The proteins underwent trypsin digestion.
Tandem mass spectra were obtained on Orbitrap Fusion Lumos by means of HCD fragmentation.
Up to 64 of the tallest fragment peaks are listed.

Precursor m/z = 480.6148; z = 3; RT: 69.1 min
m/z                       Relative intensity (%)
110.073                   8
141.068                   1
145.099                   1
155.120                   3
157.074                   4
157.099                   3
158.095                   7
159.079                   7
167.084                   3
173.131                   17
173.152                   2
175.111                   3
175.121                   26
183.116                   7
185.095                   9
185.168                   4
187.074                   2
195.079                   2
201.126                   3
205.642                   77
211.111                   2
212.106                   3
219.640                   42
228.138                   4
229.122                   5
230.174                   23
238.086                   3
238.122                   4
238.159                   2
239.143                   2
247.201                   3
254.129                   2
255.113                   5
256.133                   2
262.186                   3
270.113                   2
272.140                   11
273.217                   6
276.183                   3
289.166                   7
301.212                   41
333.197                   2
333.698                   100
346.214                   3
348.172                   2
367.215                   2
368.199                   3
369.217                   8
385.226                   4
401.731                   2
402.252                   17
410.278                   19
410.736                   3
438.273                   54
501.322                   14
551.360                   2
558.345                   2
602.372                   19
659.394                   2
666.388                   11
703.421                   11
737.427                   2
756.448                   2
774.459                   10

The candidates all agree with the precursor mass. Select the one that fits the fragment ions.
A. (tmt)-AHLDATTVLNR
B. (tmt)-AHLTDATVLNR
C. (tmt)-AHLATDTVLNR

A; (tmt)-AHLDATTVLNR. Matches (b and y ions) = 16 for A, 10 for B and 10 for C.

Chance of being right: 0.99
Peak labels: b4(2+) 333.698, b2 438.273, b2(2+) 219.640, b1 301.212, y1 175.121, whole tag 230.174, a2 410.278, y5 602.372, y3 402.252, int. TV-28 173.131, y4 501.322, b4 666.388, y2-17 272.140, y6 703.421, y7 774.459, b5(2+) 369.217, imm(H) 110.073, int. DA-28 159.079, y2 289.166, y1-17 158.095, int. TV-18 183.116, a1 273.217, int. LD 229.122, int. LN 228.138, y3-17 385.226, b6-18(2+) 410.736, int. TV 201.126, b3(2+) 276.183, b3 551.360, b5 737.427, int. DA 187.074, y7-18 756.448